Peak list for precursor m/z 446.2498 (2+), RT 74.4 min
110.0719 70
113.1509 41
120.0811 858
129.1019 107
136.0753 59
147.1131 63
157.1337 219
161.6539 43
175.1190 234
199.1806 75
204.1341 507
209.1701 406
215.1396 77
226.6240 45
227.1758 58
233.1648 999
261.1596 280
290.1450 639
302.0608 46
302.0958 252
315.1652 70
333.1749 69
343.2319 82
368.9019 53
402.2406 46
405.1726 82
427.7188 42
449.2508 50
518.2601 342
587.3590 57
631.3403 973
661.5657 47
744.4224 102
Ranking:
* FIILDDR (confidence 0.99)
PTMs: none; Calculated monoisotopic mass: 890.4862 Da; Mass error: -1.3 ppm; Backbone bonds with an ion: 6 of 6; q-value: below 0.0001; Measured neutral mass: 890.485 Da; Stretches of unproven order: none
Peak identities: 120.0811 is Imm-F | 175.1190 is y1 | 199.1806 is int(II-CO) | 227.1758 is int(II) | 233.1648 is a2 | 261.1596 is b2 | 290.1450 is y2 | 405.1726 is y3 | 518.2601 is y4 | 631.3403 is y5 | 744.4224 is y6

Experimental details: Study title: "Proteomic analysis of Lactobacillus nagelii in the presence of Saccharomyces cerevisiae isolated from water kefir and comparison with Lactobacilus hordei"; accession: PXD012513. Experimental condition: organism: Liquorilactobacillus hordei; strain: TMW 1.1822; material: whole culture cells; treatment: none (single culture); time: 10 hour; medium: water kefir medium. The sample was digested using trypsin. Acquisition: HCD on Q Exactive HF.